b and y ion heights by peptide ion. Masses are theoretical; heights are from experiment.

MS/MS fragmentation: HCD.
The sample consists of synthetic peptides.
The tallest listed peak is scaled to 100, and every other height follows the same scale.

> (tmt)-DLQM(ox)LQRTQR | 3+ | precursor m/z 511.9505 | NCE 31
175.119	100	y(1)
345.197	67	b(1)
458.281	67	b(2)
586.340	100	b(3)
595.327	33	y(9)(2+)
680.366	33	b(9)(2+)
733.375	33	b(4)

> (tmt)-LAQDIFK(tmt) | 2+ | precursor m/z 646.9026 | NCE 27
343.254	48	b(1)
376.276	23	y(1)
414.291	30	b(2)
523.344	23	y(2)
542.350	21	b(3)
636.428	73	y(3)
657.377	100	b(4)
751.455	23	y(4)
770.461	29	b(5)
879.514	24	y(5)
917.529	11	b(6)
950.551	48	y(6)

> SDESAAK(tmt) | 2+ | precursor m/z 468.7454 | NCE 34
203.066	50	b(2)
332.109	15	b(3)
376.276	55	y(1)
447.313	100	y(2)
518.350	53	y(3)
605.382	57	y(4)
734.425	9	y(5)

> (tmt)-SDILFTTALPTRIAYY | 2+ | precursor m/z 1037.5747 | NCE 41
182.081	1	y(1)
317.202	9	b(1)
345.145	2	y(2)
432.229	100	b(2)
534.298	2	y(9)(2+)
545.313	31	b(3)
658.397	32	b(4)
685.367	4	y(5)
773.446	3	b(12)(2+)
786.414	1	y(6)
805.466	12	b(5)
865.506	1	b(14)(2+)
883.467	7	y(7)
906.513	5	b(6)
996.551	2	y(8)
1007.561	4	b(7)
1067.588	3	y(9)
1078.598	6	b(8)
1168.636	3	y(10)
1191.682	3	b(9)
1269.684	3	y(11)
1416.752	4	y(12)
1529.836	1	y(13)
1642.920	1	y(14)

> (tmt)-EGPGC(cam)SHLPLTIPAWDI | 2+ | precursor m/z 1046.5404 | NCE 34
359.213	7	b(1)
416.234	4	b(2)
433.208	11	y(3)
504.245	4	y(4)
534.261	64	b(8)(2+)
582.787	8	b(9)(2+)
601.298	54	y(5)
639.329	22	b(10)(2+)
689.853	11	b(11)(2+)
714.382	5	y(6)
730.339	8	b(5)
746.395	8	b(12)(2+)
817.371	21	b(6)
830.440	4	b(14)(2+)
954.430	69	b(7)
1025.567	4	y(9)
1067.514	100	b(8)
1277.651	9	b(10)
1378.699	16	b(11)
1491.783	17	b(12)

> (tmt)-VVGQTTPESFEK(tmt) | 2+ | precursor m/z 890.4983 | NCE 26
329.239	76	b(1)
376.276	44	y(1)
428.307	57	b(2)
485.328	18	b(3)
505.318	15	y(2)
613.387	37	b(4)
652.387	10	y(3)
714.435	32	b(5)
726.383	6	y(11)(2+)
739.419	27	y(4)
815.482	65	b(6)
965.514	100	y(6)
1041.578	17	b(8)
1066.562	29	y(7)
1128.610	6	b(9)
1167.609	30	y(8)
1275.678	6	b(10)
1295.668	8	y(9)
1352.690	44	y(10)
1404.721	18	b(11)
1451.758	47	y(11)

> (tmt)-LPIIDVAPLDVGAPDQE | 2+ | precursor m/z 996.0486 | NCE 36
148.060	2	y(1)
276.119	24	y(2)
343.254	49	b(1)
391.146	11	y(3)
440.307	5	b(2)
488.199	100	y(4)
553.391	24	b(3)
559.236	11	y(5)
666.475	21	b(4)
781.502	86	b(5)
951.608	81	b(7)
1161.745	4	b(9)
1276.771	14	b(10)
1375.840	3	b(11)
1432.861	6	b(12)
1503.898	5	b(13)

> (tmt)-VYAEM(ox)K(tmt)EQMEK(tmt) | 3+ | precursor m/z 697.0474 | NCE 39
329.239	100	b(1)
376.276	55	y(1)
492.302	36	b(2)
505.318	25	y(2)
563.339	25	b(3)
598.841	1	b(6)(2+)
625.863	19	y(6)(2+)
636.359	24	y(3)
663.362	2	b(7)(2+)
692.382	43	b(4)
699.380	2	y(7)(2+)
727.392	3	b(8)(2+)
764.417	20	y(4)
857.433	4	b(10)(2+)
880.952	2	y(10)(2+)
893.460	15	y(5)

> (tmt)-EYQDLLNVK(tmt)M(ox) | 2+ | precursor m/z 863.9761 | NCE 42
166.053	1	y(1)
359.213	35	b(1)
522.276	18	b(2)
523.311	2	y(2)
539.312	4	y(7)(2+)
650.335	16	b(3)
736.422	1	y(4)
765.362	100	b(4)
781.453	3	b(9)(2+)
878.446	40	b(5)
991.530	27	b(6)
1105.573	29	b(7)
1204.641	10	b(8)

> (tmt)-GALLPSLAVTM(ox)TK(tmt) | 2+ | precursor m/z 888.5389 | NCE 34
287.192	10	b(1)
358.229	46	b(2)
376.276	22	y(1)
471.313	100	b(3)
477.323	15	y(2)
584.397	82	b(4)
624.359	2	y(3)
681.450	2	b(5)
725.406	6	y(4)
768.482	10	b(6)
824.475	3	y(5)
881.566	11	b(7)
895.512	3	y(6)
952.603	15	b(8)
1051.671	8	b(9)
1095.628	1	y(8)
1152.719	4	b(10)
1192.681	11	y(9)
1305.765	2	y(10)

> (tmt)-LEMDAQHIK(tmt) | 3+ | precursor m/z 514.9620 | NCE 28
313.713	100	y(3)(2+)
343.254	3	b(1)
376.276	99	y(1)
377.742	5	y(4)(2+)
413.261	49	y(5)(2+)
472.297	10	b(2)
489.360	93	y(2)
527.763	85	b(7)(2+)
536.295	5	y(7)(2+)
584.305	17	b(8)(2+)
600.816	2	y(8)(2+)
603.337	4	b(3)
626.419	32	y(3)
718.364	45	b(4)
754.477	1	y(4)
789.401	16	b(5)
917.460	42	b(6)